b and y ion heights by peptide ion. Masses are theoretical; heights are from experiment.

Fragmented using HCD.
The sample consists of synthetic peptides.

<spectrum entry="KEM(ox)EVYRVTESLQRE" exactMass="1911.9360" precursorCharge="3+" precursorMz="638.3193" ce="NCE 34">
<mzs>148.06 258.14 304.16 432.22 476.73 534.22 545.30 559.30 632.34 640.83 684.83 690.37 741.37 754.89 761.38 828.41 862.43 892.93 961.49</mzs>
<intensities>833 176 98 144 161 69 149 189 817 529 100 853 101 984 347 878 368 999 284</intensities>
<ion>"y1" "b2" "y2" "y3" "b7^2+" "b4" "y4" "y9^2+" "y5" "y10^2+" "b11^2+" "y11^2+" "b12^2+" "y12^2+" "y6" "y13^2+" "y7" "y14^2+" "y8"</ion>
</spectrum>

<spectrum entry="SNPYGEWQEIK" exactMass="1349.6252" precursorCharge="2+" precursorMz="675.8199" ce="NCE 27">
<mzs>147.11 202.08 260.20 299.14 389.24 462.20 517.30 519.22 526.76 575.28 632.30 648.26 703.38 832.42 834.34 889.44 1052.50 1091.44 1149.56 1204.53</mzs>
<intensities>39 159 38 25 20 10 20 3 9 999 12 5 62 28 2 236 90 4 180 2</intensities>
<ion>"y1" "b2" "y2" "b3" "y3" "b4" "y4" "b5" "y8^2+" "y9^2+" "y10^2+" "b6" "y5" "y6" "b7" "y7" "y8" "b9" "y9" "b10"</ion>
</spectrum>

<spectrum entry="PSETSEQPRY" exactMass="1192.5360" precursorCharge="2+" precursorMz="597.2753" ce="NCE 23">
<mzs>185.09 314.13 415.18 435.24 502.21 506.74 563.29 631.26 692.34 759.32 779.37 880.42 1009.46 1096.49</mzs>
<intensities>540 415 426 802 133 275 479 211 311 440 737 877 911 999</intensities>
<ion>"b2" "b3" "b4" "y3" "b5" "b9^2+" "y4" "b6" "y5" "b7" "y6" "y7" "y8" "y9"</ion>
</spectrum>

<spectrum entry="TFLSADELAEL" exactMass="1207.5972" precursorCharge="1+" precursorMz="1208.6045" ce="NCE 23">
<mzs>249.12 261.14 362.21 445.27 449.24 520.28 574.31 635.30 689.34 760.37 764.35 847.40 877.43 948.47 960.49 1077.51</mzs>
<intensities>23 21 55 22 40 66 42 150 64 64 572 165 858 967 95 999</intensities>
<ion>"b2" "y2" "b3" "y4" "b4" "b5" "y5" "b6" "y6" "y7" "b7" "y8" "b8" "b9" "y9" "b10"</ion>
</spectrum>

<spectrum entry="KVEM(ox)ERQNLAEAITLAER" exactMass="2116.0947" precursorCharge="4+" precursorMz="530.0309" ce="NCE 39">
<mzs>175.12 228.17 244.65 304.16 357.21 375.20 488.28 516.25 572.79 589.33 608.31 672.83 702.41 708.35 773.45 789.39 902.49 1031.49</mzs>
<intensities>521 34 27 119 20 630 537 395 256 999 290 445 102 247 53 23 33 26</intensities>
<ion>"y1" "b2" "y4^2+" "y2" "b3" "y3" "y4" "b8^2+" "b9^2+" "y5" "b10^2+" "b11^2+" "y6" "b12^2+" "y7" "b6" "y8" "b8"</ion>
</spectrum>

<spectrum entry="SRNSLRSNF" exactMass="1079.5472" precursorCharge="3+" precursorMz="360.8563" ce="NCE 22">
<mzs>166.09 179.60 223.11 244.14 279.65 357.70 358.18 401.22 445.22 458.24 523.26 558.30 636.35</mzs>
<intensities>94 2 15 9 4 49 25 27 85 999 48 5 5</intensities>
<ion>"y1" "b3^2+" "b4^2+" "b2" "b5^2+" "b6^2+" "b3" "b7^2+" "b4" "b8^2+" "y4" "b5" "y5"</ion>
</spectrum>